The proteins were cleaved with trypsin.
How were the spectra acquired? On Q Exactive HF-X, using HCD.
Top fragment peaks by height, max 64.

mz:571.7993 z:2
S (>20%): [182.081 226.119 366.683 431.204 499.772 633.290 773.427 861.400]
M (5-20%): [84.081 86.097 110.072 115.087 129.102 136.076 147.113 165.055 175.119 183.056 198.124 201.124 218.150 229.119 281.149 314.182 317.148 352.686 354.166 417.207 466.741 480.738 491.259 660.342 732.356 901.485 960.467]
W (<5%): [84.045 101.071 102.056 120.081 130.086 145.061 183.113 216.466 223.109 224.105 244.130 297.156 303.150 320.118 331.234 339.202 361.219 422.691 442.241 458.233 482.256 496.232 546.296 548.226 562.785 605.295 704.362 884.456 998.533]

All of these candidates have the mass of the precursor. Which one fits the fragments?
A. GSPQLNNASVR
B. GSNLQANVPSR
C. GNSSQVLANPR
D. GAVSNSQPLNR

Option A. Matched b and y fragment ions: 9 for A, 4 for B, 1 for C and 3 for D.

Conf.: firm
Assigned peaks:
84.045  imm. Q-NH3
86.097  imm. L/I
101.071  imm. Q
145.061  b2
175.119  y1
224.105  b3-H2O
339.202  internal-PQL
361.219  y3
442.241  y8-H2O++
491.259  y9-NH3++
499.772  y9++
546.296  y5
660.342  y6
773.427  y7
884.456  y8-NH3
901.485  y8
998.533  y9